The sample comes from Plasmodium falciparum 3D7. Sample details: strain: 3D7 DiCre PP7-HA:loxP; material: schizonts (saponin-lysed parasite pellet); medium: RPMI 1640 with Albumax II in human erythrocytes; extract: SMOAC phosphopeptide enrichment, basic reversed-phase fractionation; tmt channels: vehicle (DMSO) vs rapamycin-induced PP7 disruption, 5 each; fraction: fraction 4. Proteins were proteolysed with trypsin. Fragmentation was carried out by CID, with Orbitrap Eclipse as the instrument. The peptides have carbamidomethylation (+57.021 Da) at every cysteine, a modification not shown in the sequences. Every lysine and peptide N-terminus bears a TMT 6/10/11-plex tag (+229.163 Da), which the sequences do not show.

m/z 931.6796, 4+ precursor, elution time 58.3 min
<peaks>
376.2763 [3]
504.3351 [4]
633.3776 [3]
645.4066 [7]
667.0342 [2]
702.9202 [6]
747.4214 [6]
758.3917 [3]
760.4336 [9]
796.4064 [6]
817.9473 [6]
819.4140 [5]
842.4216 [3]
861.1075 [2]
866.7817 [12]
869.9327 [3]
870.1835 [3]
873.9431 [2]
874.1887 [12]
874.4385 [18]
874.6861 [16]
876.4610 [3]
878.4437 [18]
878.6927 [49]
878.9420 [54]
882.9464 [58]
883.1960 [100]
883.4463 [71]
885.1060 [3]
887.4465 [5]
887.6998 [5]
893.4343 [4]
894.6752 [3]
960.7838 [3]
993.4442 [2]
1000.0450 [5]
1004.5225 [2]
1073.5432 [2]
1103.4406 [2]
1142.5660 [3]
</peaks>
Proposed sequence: TKKEDDDNNIHCNNS[Phospho]S[Phospho]QENEQK (prob. 90%)
Precursor error: -4.4 ppm; Share of listed intensity explained: 9%; Cleavages seen: 9 of 21; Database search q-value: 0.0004; Protein's organism: Plasmodium falciparum
Peak annotations: y1 (376.2763), y2 (504.3351), y3 (633.3776), b5²⁺ (645.4066), b6²⁺ (702.9202), y4 (747.4214), b7²⁺ (760.4336), y5 (876.4610), y6 (1004.5225), y7-H3PO4 (1073.5432)